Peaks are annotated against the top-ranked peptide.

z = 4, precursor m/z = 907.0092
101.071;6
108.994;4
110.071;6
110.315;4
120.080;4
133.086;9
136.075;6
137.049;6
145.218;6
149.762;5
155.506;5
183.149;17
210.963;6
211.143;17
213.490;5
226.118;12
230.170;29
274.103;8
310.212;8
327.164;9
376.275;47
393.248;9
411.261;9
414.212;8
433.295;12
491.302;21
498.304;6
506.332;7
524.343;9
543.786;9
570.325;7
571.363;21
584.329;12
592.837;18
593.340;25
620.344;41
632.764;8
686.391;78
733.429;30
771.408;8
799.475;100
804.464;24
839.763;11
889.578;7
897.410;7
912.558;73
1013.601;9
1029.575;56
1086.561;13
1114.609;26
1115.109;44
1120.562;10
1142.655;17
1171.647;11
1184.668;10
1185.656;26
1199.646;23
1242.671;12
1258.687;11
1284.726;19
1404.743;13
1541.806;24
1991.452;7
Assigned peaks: imm Q 101.071, imm H 110.071, imm F 120.080, imm Y 136.075, int. IP-CO 183.149, int. IP 211.143, int. PQ 226.118, tag ion 230.170, int. TN[Deamidated]G 274.103, int. VIP 310.212, y1+ 376.275, int. PIVT 411.261, int. LYH 414.212, y2+ 491.302, int. PIVTL 524.343, b3+ 571.363, y3+ 620.344, b4+ 686.391, y4+ 733.429, y11++ 771.408, b5+ 799.475, y5+ 804.464, b6+ 912.558, b7+ 1013.601, y7+ 1029.575, y17++ 1114.609, y17++ isotope 1115.109, y8+ 1142.655, b19++ 1184.668, b9+ 1185.656, b10+ 1284.726, y10+ 1404.743, y11+ 1541.806
Peptide matches:
- [TMT6plex]-IIDDLLTN[Deamidated]GVIPIVTLYHFDLPQALEDK[TMT6plex] (prob. 0.95)
PTMs: a TMT 6/10/11-plex tag on the N-terminus, deamidation on N8 and a TMT 6/10/11-plex tag on K28
Theoretical neutral mass: 3624.0108 Da
Matched intensity: 74%
Bond coverage: 18 of 27
Protein match: Glucosylceramidase beta 3 (gene/pseudogene) (GBA3, A0ABI7ZG03)
Location: 103-130
Species: Felis catus
Order not shown by the fragments: I1-D3, N8-G9, P12-Y17, P22-Q23

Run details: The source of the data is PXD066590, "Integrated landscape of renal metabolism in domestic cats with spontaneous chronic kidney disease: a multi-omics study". The biological material was derived from Felis catus. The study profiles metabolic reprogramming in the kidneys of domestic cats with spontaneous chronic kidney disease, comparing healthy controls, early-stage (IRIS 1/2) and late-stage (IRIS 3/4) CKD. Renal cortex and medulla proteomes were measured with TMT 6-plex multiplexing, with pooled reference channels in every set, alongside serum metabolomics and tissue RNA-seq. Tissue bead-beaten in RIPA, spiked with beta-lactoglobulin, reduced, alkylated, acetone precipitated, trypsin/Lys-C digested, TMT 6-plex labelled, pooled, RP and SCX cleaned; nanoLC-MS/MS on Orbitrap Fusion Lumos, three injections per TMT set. Enzymatic digestion was performed using trypsin. Measurements were performed with Orbitrap Fusion Lumos as the instrument.